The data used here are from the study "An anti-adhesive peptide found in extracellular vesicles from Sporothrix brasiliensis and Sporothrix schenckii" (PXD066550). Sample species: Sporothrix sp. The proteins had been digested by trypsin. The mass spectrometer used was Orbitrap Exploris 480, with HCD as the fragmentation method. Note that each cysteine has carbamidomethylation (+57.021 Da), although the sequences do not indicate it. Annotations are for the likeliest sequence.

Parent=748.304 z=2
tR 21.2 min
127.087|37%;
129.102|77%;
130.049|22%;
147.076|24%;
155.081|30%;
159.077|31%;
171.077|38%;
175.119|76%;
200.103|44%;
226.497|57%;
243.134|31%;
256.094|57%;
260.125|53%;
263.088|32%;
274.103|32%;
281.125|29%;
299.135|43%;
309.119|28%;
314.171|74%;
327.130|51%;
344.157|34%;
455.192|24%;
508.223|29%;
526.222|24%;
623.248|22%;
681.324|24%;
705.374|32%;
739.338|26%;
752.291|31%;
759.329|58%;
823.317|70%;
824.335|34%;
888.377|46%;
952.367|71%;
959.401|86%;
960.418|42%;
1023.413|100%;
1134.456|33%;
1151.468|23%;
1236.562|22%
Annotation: 175.119: y1 +R; 508.223: y4 +M[Oxidation]AD; 623.248: y5 +D; 752.291: y6 +E; 823.317: y7 +A; 952.367: y8 +E; 1023.413: y9 +A; 1151.468: y10 +Q; 274.103: b3 +EGS; 344.157: y3-NH3; 759.329: y7-CH4SO; 888.377: y8-CH4SO; 1134.456: y10-NH3; 256.094: b3-H2O; 327.130: b4-H2O; 455.192: b5-H2O; 526.222: b6-H2O; 159.077: a2; 200.103: internal-AQ
Proposed peptides:
* EGSAQAEAEDM[Oxidation]ADR, confident
Mods: oxidation on M11; Molecular formula: C56H90N18O28S; Share of listed intensity explained: 50%; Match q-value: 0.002; From protein: chitin synthase (SEUCBS140593_001145, A0ABP0AVR4); Order taken from the database: E1-S3, M11-D13